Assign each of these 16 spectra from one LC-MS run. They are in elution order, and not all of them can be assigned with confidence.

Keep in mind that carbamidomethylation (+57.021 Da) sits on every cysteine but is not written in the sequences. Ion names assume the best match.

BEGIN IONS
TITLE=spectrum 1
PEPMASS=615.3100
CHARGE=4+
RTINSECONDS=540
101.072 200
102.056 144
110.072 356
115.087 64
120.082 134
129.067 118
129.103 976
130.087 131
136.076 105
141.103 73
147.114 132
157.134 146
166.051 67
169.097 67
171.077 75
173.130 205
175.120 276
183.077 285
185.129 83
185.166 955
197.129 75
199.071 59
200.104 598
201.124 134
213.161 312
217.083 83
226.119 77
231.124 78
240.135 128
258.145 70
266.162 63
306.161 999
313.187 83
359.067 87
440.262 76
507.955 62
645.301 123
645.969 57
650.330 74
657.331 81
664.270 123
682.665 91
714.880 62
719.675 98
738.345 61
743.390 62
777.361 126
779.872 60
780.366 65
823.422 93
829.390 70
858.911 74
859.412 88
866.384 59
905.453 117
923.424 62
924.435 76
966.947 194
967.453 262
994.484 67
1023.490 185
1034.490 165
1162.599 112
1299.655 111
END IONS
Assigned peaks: 306.161 -> y2, 185.166 -> a2, 200.104 -> int. AQ, 110.072 -> immonium H, 213.161 -> b2, 175.120 -> y1, 967.453 -> y15++ isotope, 173.130 -> int. LS-CO, 101.072 -> immonium Q, 966.947 -> y15++, 1023.490 -> y16++, 1034.490 -> y8, 157.134 -> int. IA-CO, 102.056 -> immonium E, 201.124 -> int. LS, 240.135 -> int. EK-H2O, 777.361 -> y6, 664.270 -> y5, 905.453 -> y7, 1162.599 -> y9, 1299.655 -> y10, 682.665 -> y16+++, 859.412 -> y13++ isotope, 217.083 -> int. SE, 313.187 -> int. IAQ, 185.129 -> int. IA, 650.330 -> y10++, 858.911 -> y13++, 258.145 -> int. EK, 266.162 -> int. KH, 923.424 -> y14++, 199.071 -> int. SE-H2O
First choice: VIAQLSECEKHKEKINEDMR with an M+1 precursor (85%); VIAQ(+0.98)LSECEKHKEKINEDMR (5%)
Modified residues: only the fixed ones
Cleavages seen: 13 of 19

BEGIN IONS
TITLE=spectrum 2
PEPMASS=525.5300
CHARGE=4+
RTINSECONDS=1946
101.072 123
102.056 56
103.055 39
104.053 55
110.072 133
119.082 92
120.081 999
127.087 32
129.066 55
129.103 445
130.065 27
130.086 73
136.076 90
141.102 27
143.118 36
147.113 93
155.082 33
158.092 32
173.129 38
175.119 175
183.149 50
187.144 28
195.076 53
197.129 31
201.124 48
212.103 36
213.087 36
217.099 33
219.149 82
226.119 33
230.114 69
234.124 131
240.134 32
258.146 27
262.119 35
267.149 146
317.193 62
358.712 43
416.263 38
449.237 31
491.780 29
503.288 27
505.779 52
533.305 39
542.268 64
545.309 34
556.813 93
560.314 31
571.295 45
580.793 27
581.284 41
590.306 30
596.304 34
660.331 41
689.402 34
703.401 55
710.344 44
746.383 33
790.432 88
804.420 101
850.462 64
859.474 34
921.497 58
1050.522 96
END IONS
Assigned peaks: 175.119 -> y1, 110.072 -> immonium H, 101.072 -> a2, 136.076 -> immonium Y, 317.193 -> y3, 921.497 -> y16++, 102.056 -> immonium E, 129.066 -> b2, 571.295 -> y10-H2O++, 660.331 -> y6, 416.263 -> y4, 545.309 -> y5, 158.092 -> y1-NH3
First choice: AGQKLIDVNHYAKDEVAAR with an M+1 precursor (75%); AGQ(+0.98)KLIDVNHYAKDEVAAR (10%); something else (15%)

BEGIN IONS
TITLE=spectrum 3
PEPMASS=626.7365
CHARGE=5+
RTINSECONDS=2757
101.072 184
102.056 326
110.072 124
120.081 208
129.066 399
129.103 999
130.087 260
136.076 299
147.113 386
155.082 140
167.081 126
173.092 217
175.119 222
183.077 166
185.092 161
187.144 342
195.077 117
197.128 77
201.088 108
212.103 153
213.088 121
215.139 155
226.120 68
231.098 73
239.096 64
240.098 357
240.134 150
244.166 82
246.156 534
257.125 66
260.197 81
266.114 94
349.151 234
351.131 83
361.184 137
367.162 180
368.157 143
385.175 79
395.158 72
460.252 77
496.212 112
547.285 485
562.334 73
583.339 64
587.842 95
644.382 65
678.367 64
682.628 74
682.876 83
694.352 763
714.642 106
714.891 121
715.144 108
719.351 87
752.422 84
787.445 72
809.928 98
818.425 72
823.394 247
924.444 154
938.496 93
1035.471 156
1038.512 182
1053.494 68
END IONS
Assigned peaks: 129.103 -> y1-H2O, 147.113 -> y1, 240.098 -> b2-H2O, 102.056 -> a1, 136.076 -> immonium Y, 130.087 -> y1-NH3, 101.072 -> immonium Q, 368.157 -> b3-H2O, 496.212 -> b4-H2O, 809.928 -> y13++, 587.842 -> y9++, 938.496 -> y15++, 752.422 -> y12++, 260.197 -> y2, 787.445 -> y6-NH3, 644.382 -> y10++
First choice: EQQQIEKEIKEKDSELNQKRPQYIK (90%)
Modified residues: none
Cleavages seen: 7 of 24

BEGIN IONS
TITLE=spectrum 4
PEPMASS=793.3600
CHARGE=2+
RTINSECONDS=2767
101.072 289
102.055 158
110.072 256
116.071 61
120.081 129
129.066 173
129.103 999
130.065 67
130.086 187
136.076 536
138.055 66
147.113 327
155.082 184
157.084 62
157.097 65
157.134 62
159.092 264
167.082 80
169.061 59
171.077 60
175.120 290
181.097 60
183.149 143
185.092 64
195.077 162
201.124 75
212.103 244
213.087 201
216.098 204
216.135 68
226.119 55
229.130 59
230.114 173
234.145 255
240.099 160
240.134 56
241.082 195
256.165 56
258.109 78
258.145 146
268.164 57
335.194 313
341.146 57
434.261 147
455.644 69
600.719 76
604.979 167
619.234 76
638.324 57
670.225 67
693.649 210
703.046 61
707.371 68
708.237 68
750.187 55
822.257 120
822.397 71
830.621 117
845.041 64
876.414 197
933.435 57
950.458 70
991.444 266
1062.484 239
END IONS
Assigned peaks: 129.103 -> y1-H2O, 136.076 -> immonium Y, 147.113 -> y1, 335.194 -> y3, 101.072 -> a1, 159.092 -> immonium W, 234.145 -> y2, 241.082 -> b2-NH3, 130.086 -> y1-NH3, 230.114 -> a2, 240.099 -> b2-H2O, 102.055 -> immonium E, 434.261 -> y4, 258.109 -> b2, 619.234 -> b5-NH3, 822.397 -> y7, 950.458 -> y8, 216.135 -> y2-H2O, 707.371 -> y6, 341.146 -> b3-H2O, 933.435 -> y8-NH3
First choice: QETNYQDSWVTSK (99%)
Modified residues: none
Cleavages seen: 8 of 12

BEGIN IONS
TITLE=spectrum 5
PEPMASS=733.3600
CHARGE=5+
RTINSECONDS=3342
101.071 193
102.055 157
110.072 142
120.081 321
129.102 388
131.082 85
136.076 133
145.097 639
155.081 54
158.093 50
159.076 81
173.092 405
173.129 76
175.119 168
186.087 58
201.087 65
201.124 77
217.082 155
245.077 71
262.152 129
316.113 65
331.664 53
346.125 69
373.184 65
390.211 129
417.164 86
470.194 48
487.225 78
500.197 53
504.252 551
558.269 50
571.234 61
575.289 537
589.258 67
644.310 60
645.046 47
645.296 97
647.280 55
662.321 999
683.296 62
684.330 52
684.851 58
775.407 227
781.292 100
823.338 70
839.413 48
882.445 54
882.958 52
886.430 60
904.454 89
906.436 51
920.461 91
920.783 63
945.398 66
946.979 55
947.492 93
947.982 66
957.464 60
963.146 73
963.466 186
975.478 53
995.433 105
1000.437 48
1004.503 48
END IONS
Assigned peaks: 662.321 -> y6, 145.097 -> a2, 504.252 -> y4, 575.289 -> y5, 173.092 -> b2, 120.081 -> immonium F, 775.407 -> y7, 101.071 -> immonium Q, 963.466 -> b26+++, 175.119 -> y1, 102.055 -> immonium E, 217.082 -> int. TD, 110.072 -> immonium H, 136.076 -> immonium Y, 390.211 -> y3, 262.152 -> y2, 995.433 -> b9, 645.296 -> y6-NH3, 920.461 -> b25+++, 904.454 -> y8, 417.164 -> int. ATDE, 131.082 -> int. SA-CO, 159.076 -> int. SA, 487.225 -> y4-NH3, 201.124 -> int. LS, 173.129 -> int. LS-CO, 245.077 -> int. DE, 346.125 -> int. TDE, 201.087 -> int. EA, 373.184 -> y3-NH3, 316.113 -> int. DEA, 571.234 -> b6-H2O, 957.464 -> y9-H2O, 644.310 -> y6-H2O, 886.430 -> y8-H2O, 186.087 -> int. QG, 647.280 -> b12++, 155.081 -> b2-H2O, 975.478 -> y9, 331.664 -> y6++, 500.197 -> b5-H2O, 558.269 -> y5-NH3, 158.093 -> y1-NH3
First choice: TATDEAYKDPSNLQGKVQKHQ(+0.98)AFEAELSANQSR (25%); TATDEAYKDPSNLQGKVQ(+0.98)KHQAFEAELSANQSR (20%); TATDEAYKDPSNLQ(+0.98)GKVQKHQAFEAELSANQSR (20%); TATDEAYKDPSN(+0.98)LQGKVQKHQAFEAELSANQSR (15%); something else (20%)

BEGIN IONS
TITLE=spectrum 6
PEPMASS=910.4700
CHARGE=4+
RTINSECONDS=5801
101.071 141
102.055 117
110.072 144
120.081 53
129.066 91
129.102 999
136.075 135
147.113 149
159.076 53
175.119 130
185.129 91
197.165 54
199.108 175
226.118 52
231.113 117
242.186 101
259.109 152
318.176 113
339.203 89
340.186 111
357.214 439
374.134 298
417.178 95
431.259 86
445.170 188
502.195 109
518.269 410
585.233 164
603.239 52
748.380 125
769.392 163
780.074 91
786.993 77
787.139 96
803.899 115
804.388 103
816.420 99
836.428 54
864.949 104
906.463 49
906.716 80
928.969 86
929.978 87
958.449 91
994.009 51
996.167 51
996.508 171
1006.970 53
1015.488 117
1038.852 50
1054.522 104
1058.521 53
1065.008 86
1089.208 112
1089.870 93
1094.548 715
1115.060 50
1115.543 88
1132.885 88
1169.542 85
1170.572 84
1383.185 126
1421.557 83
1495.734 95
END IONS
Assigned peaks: 1094.548 -> y29+++, 357.214 -> b3, 518.269 -> y4, 101.071 -> immonium Q, 175.119 -> y1, 102.055 -> immonium E, 318.176 -> b6-H2O++, 340.186 -> b3-NH3, 864.949 -> y15++, 242.186 -> b2, 339.203 -> b3-H2O, 1132.885 -> y30+++, 928.969 -> y16++, 1170.572 -> y31+++, 836.428 -> y14++
First choice: KLDPAQSASRENLLEEQGSIALRQEQIDNQTR with an M+1 precursor (50%); KLDPAQSASRENLLEEQ(+0.98)GSIALRQEQIDNQTR (35%); something else (15%)

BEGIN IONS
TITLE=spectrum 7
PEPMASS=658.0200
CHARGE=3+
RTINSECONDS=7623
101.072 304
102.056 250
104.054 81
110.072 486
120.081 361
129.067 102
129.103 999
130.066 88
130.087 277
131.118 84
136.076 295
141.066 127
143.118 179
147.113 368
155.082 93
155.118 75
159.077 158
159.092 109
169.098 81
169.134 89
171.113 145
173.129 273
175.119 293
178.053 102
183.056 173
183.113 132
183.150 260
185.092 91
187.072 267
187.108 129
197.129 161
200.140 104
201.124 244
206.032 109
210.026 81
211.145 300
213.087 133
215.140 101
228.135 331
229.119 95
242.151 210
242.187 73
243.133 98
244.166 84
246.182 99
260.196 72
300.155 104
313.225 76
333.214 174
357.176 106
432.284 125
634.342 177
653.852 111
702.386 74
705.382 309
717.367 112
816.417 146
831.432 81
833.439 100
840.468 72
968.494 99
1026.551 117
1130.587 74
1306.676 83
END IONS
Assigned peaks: 129.103 -> y1-H2O, 147.113 -> y1, 705.382 -> y7, 101.072 -> immonium Q, 130.087 -> y1-NH3, 187.072 -> b2, 102.056 -> immonium E, 634.342 -> y6, 333.214 -> y3, 159.077 -> a2, 816.417 -> y8-NH3, 432.284 -> y4, 1026.551 -> b9, 300.155 -> b3, 833.439 -> y8, 246.182 -> y2
First choice: GELQLKLDELQASDVSVK (90%)
Modified residues: none
Cleavages seen: 10 of 17

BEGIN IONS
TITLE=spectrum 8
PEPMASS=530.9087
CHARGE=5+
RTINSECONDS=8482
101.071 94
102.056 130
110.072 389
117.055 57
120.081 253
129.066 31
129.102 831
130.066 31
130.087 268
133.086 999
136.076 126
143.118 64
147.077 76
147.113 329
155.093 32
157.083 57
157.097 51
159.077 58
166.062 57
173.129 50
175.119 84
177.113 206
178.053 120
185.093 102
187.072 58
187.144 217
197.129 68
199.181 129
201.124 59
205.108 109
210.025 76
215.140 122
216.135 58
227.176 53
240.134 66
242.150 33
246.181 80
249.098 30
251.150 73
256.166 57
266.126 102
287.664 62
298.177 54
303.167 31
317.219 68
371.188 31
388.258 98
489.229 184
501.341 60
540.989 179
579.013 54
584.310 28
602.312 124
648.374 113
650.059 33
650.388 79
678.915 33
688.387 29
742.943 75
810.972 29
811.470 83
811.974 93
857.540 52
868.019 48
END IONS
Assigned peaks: 129.102 -> y1-H2O, 110.072 -> immonium H, 147.113 -> y1, 130.087 -> y1-NH3, 489.229 -> b5, 540.989 -> y14+++, 102.056 -> immonium E, 602.312 -> b6, 388.258 -> y4, 101.071 -> immonium Q, 246.181 -> y2, 147.077 -> a2, 317.219 -> y3, 501.341 -> y5, 256.166 -> int. LAA, 857.540 -> y8, 242.150 -> int. AAV, 650.059 -> y17+++, 303.167 -> b3, 810.972 -> y14++, 584.310 -> b6-H2O
First choice: SSKGELTTLIHQLQEKDKLLAAVK (90%)
Modified residues: none
Cleavages seen: 11 of 23

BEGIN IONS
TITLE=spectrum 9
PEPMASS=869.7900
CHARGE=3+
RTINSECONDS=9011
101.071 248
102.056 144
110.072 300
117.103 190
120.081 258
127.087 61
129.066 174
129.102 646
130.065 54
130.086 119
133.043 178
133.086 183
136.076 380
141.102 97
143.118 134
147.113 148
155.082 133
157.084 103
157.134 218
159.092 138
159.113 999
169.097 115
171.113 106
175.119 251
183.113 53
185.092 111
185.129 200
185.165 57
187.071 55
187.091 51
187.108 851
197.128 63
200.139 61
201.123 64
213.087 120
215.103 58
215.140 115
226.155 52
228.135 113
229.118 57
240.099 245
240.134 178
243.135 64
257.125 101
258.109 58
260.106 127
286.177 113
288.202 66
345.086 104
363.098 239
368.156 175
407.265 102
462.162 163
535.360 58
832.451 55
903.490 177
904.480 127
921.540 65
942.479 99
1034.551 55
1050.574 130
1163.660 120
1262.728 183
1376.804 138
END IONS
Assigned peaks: 159.113 -> a2, 187.108 -> b2, 129.102 -> y1-H2O, 120.081 -> immonium F, 101.071 -> immonium Q, 363.098 -> int. CSD, 1262.728 -> y10, 133.043 -> immonium C(cam), 462.162 -> int. VCSD, 147.113 -> y1, 102.056 -> immonium E, 1050.574 -> y8, 1163.660 -> y9, 130.086 -> y1-NH3, 169.097 -> b2-H2O, 286.177 -> b3, 345.086 -> int. CSD-H2O, 407.265 -> y3, 921.540 -> y7, 535.360 -> y4
First choice: SVVCSDVEQQ(+0.98)VIVIEEEKKFLK (45%); SVVCSDVEQ(+0.98)QVIVIEEEKKFLK (40%); something else (15%)

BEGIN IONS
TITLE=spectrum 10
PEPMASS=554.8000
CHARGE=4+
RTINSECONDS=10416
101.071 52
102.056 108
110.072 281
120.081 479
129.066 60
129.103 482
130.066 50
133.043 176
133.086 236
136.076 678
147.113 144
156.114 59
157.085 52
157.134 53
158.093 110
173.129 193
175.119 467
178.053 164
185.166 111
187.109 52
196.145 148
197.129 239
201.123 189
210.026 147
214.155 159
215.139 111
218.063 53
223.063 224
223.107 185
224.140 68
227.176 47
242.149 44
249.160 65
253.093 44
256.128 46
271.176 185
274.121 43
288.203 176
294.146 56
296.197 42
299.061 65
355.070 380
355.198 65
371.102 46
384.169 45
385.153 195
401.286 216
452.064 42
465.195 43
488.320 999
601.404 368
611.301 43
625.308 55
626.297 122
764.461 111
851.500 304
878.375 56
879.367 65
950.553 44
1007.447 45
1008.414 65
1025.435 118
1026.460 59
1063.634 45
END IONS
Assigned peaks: 488.320 -> y4, 136.076 -> immonium Y, 175.119 -> y1, 601.404 -> y5, 851.500 -> y7, 110.072 -> immonium H, 401.286 -> y3, 385.153 -> b3-NH3, 173.129 -> int. LS-CO, 201.123 -> int. LS, 271.176 -> y2-NH3, 133.043 -> immonium C(cam), 288.203 -> y2, 214.155 -> a2, 626.297 -> b5-H2O, 1025.435 -> b8, 764.461 -> y6, 158.093 -> y1-NH3, 102.056 -> immonium E, 224.140 -> b2-H2O, 879.367 -> b7-NH3, 1008.414 -> b8-NH3, 878.375 -> b7-H2O, 187.109 -> int. VS, 101.071 -> a1, 227.176 -> int. LL, 384.169 -> b3-H2O, 1063.634 -> y9, 242.149 -> b2, 950.553 -> y8, 253.093 -> int. HD, 274.121 -> int. LC
First choice: QLCLEHDEKLVSYLSLLR (99%)
Modified residues: only the fixed ones
Cleavages seen: 11 of 17

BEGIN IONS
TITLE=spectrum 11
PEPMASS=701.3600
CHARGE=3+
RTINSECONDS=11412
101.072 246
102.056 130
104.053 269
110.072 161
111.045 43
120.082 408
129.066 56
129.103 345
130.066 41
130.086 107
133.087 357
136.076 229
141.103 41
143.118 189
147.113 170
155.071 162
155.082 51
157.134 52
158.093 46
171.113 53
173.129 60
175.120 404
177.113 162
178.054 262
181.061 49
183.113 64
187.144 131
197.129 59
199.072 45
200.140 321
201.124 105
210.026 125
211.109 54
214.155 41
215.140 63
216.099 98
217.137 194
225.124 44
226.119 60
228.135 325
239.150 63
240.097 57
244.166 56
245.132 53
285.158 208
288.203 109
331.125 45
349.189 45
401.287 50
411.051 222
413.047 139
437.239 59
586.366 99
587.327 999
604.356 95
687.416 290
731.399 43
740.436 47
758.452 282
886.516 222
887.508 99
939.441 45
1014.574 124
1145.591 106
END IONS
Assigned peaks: 175.120 -> y1, 228.135 -> b2, 200.140 -> a2, 687.416 -> y6, 758.452 -> y7, 104.053 -> immonium M, 101.072 -> immonium Q, 886.516 -> y8, 285.158 -> b3, 102.056 -> immonium E, 1014.574 -> y9, 288.203 -> y2, 586.366 -> y5, 211.109 -> b2-NH3, 401.287 -> y3, 740.436 -> y7-H2O, 158.093 -> y1-NH3, 939.441 -> b9-NH3, 331.125 -> int. SQD
First choice: NLGIESQDVMQQATNAILR with an M+1 precursor (80%); NLGIESQ(+0.98)DVMQQATNAILR (5%)

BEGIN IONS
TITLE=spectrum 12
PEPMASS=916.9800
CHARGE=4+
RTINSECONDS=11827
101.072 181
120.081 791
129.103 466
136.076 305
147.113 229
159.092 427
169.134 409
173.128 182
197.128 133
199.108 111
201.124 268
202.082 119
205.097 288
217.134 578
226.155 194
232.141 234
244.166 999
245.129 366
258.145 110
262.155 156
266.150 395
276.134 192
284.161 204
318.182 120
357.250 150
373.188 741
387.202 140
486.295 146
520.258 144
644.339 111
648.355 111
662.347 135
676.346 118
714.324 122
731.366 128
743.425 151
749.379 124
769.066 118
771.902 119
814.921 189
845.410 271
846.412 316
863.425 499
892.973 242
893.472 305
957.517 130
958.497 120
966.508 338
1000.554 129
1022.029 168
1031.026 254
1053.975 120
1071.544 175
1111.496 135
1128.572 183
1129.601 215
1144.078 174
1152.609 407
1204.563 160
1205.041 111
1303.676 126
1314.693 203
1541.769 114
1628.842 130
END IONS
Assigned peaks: 244.166 -> y2, 120.081 -> immonium F, 373.188 -> int. PFQ, 217.134 -> int. PF-CO, 863.425 -> b9, 129.103 -> y1-H2O, 169.134 -> int. PV-CO, 1152.609 -> y20++, 266.150 -> int. PVS-H2O, 245.129 -> int. PF, 966.508 -> y17++, 846.412 -> b9-NH3, 893.472 -> y16++ isotope, 205.097 -> b2, 845.410 -> b9-H2O, 201.124 -> int. LS, 892.973 -> y16++, 147.113 -> y1, 1129.601 -> y9, 284.161 -> int. PVS, 1314.693 -> y11, 226.155 -> y2-H2O, 276.134 -> int. FQ, 814.921 -> y14++, 1128.572 -> b12-H2O, 173.128 -> int. LS-CO, 101.072 -> immonium Q, 1144.078 -> y20-NH3++, 1022.029 -> y18-NH3++, 743.425 -> y6, 357.250 -> y3, 486.295 -> y4, 520.258 -> int. PFQF, 387.202 -> b4-H2O, 662.347 -> b7, 197.128 -> int. PV, 957.517 -> y17-H2O++, 1628.842 -> y14, 1000.554 -> y8, 731.366 -> b8-H2O, 749.379 -> b8, 318.182 -> b3, 202.082 -> int. SN, 676.346 -> int. PFQFGV, 199.108 -> int. TP, 644.339 -> b7-H2O, 258.145 -> int. EK
First choice: FGLSSGLSNPVSLTPFQFGVSNLGQEEKKEELPK with an M+1 precursor (90%)
Modified residues: none
Cleavages seen: 17 of 33

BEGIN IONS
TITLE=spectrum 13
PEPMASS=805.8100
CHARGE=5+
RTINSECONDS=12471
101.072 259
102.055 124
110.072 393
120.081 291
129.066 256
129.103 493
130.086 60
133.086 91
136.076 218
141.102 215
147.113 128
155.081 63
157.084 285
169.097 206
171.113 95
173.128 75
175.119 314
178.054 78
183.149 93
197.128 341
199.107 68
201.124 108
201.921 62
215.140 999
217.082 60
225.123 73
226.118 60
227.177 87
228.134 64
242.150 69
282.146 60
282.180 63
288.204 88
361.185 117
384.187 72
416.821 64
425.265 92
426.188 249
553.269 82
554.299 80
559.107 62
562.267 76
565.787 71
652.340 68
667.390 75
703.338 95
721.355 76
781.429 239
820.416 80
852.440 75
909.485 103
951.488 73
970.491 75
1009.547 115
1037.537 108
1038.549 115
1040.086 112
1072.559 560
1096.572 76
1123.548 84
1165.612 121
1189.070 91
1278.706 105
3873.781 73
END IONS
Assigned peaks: 215.140 -> a2, 110.072 -> immonium H, 175.119 -> y1, 120.081 -> immonium F, 101.072 -> immonium Q, 781.429 -> y6, 102.055 -> a1, 1165.612 -> y9, 1038.549 -> y8 isotope, 1037.537 -> y8, 1278.706 -> y10, 909.485 -> y7, 425.265 -> y3, 288.204 -> y2, 554.299 -> y4, 667.390 -> y5, 225.123 -> b2-H2O, 384.187 -> int. PASQ, 282.180 -> int. IPA
First choice: EIPASQLSHVSESVNNSIFHQIAEQLQQQNLEHLR with an M+1 precursor (35%); EIPASQLSHVSESVN(+0.98)NSIFHQIAEQLQQQNLEHLR (15%); EIPASQLSHVSESVNN(+0.98)SIFHQIAEQLQQQNLEHLR (15%); EIPASQ(+0.98)LSHVSESVNNSIFHQIAEQLQQQNLEHLR (10%); something else (25%)

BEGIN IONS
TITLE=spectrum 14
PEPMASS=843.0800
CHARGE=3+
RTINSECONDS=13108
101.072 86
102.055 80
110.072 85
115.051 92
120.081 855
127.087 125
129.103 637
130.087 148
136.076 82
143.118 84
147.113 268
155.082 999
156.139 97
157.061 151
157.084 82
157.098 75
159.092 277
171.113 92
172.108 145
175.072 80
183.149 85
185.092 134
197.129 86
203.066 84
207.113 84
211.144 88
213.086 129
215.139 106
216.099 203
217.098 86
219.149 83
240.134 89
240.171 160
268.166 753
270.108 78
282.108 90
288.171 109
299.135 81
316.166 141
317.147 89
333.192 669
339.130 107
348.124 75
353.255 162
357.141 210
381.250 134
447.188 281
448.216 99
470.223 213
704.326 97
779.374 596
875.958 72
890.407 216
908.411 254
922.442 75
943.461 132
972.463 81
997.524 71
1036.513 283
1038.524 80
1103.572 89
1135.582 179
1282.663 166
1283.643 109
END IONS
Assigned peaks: 155.082 -> int. PG, 120.081 -> immonium F, 268.166 -> int. PGL, 333.192 -> y2, 129.103 -> y1-H2O, 779.374 -> y6, 1036.513 -> y8, 447.188 -> int. TMDV, 159.092 -> immonium W, 147.113 -> y1, 908.411 -> y7, 890.407 -> y7-H2O, 470.223 -> b5, 357.141 -> b4, 216.099 -> y3-NH3++, 1135.582 -> y9, 1282.663 -> y10, 130.087 -> y1-NH3, 316.166 -> y2-NH3, 381.250 -> int. PGLL, 185.092 -> int. PS, 213.086 -> int. DP, 127.087 -> int. PG-CO, 339.130 -> b4-H2O, 215.139 -> int. LT, 448.216 -> y3, 171.113 -> int. GL, 282.108 -> b3-H2O, 317.147 -> int. TNT, 197.129 -> int. LT-H2O, 143.118 -> int. GL-CO, 203.066 -> b2, 972.463 -> y16++, 299.135 -> int. TNT-H2O, 102.055 -> immonium E, 175.072 -> a2, 270.108 -> int. DPG, 348.124 -> int. TMD, 157.098 -> int. PS-CO
First choice: SDPGLLTNTMDVFVKEPSFDWK with an M+1 precursor (90%)
Modified residues: none
Cleavages seen: 12 of 21

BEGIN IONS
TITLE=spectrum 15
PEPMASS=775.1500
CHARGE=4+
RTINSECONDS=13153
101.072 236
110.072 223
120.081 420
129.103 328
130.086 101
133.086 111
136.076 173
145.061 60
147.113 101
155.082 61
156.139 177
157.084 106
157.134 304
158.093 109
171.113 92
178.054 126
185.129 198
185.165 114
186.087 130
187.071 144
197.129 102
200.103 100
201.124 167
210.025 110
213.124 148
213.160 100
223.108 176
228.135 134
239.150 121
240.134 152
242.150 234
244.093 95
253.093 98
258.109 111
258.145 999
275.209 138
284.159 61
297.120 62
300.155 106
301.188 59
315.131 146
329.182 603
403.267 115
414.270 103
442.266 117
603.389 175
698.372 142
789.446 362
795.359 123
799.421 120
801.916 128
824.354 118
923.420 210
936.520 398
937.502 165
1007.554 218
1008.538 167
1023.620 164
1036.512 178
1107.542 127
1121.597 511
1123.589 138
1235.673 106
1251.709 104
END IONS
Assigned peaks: 258.145 -> b3, 329.182 -> b4, 1121.597 -> b11, 120.081 -> immonium F, 936.520 -> y8, 789.446 -> y7, 129.103 -> y1-H2O, 157.134 -> int. LA-CO, 101.072 -> immonium Q, 242.150 -> int. LQ, 110.072 -> immonium H, 1007.554 -> y9, 185.129 -> int. LA, 603.389 -> y5, 201.124 -> int. SL, 240.134 -> b3-H2O, 315.131 -> int. QAD, 187.071 -> int. AD, 275.209 -> y2, 228.135 -> int. IN, 186.087 -> int. NA, 801.916 -> y15-NH3++, 442.266 -> b5, 403.267 -> y3, 185.165 -> int. IV-CO, 258.109 -> int. ADA, 158.093 -> int. NA-CO, 300.155 -> int. DAI, 414.270 -> a5, 147.113 -> y1, 130.086 -> y1-NH3, 213.160 -> int. IV, 200.103 -> int. QA, 253.093 -> int. HD, 171.113 -> int. GL, 145.061 -> b2, 301.188 -> a4
First choice: SGLAIVSQHDLDQ(+0.98)LQADAINAFGESLQKK (25%); SGLAIVSQHDLDQLQ(+0.98)ADAINAFGESLQKK (25%); SGLAIVSQ(+0.98)HDLDQLQADAINAFGESLQKK (25%); SGLAIVSQHDLDQLQADAIN(+0.98)AFGESLQKK (10%); something else (15%)

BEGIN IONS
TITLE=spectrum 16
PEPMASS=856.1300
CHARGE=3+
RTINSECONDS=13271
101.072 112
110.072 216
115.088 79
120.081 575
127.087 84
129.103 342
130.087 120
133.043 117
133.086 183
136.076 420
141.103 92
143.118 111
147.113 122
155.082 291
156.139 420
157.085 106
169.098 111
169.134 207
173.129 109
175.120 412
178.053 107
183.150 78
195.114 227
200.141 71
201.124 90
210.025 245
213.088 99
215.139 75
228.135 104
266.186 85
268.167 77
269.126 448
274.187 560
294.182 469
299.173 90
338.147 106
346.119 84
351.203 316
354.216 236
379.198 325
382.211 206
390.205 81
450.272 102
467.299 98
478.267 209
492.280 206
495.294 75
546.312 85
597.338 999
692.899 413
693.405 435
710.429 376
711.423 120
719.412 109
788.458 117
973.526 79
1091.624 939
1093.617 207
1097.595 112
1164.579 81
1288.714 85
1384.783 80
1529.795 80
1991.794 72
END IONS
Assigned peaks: 597.338 -> y5, 1091.624 -> y10, 274.187 -> y2, 294.182 -> int. VPP, 269.126 -> int. PGN, 693.405 -> y6-NH3, 692.899 -> y13++, 175.120 -> y1, 710.429 -> y6, 379.198 -> b4-H2O, 351.203 -> int. PVPG, 492.280 -> b5-H2O, 382.211 -> int. PGNI, 133.043 -> immonium C(cam), 719.412 -> b7-H2O, 299.173 -> y5++, 546.312 -> y10++, 1164.579 -> b11-H2O, 1384.783 -> y13, 268.167 -> int. PGL, 495.294 -> int. PGLIN
First choice: EPGLINLCAN(+0.98)VPPVPGNILPPEVR (80%); EPGLIN(+0.98)LCANVPPVPGNILPPEVR (5%); something else (15%)

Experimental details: Sample organism: Homo sapiens. Digest: trypsin. Precursors were fragmented using HCD.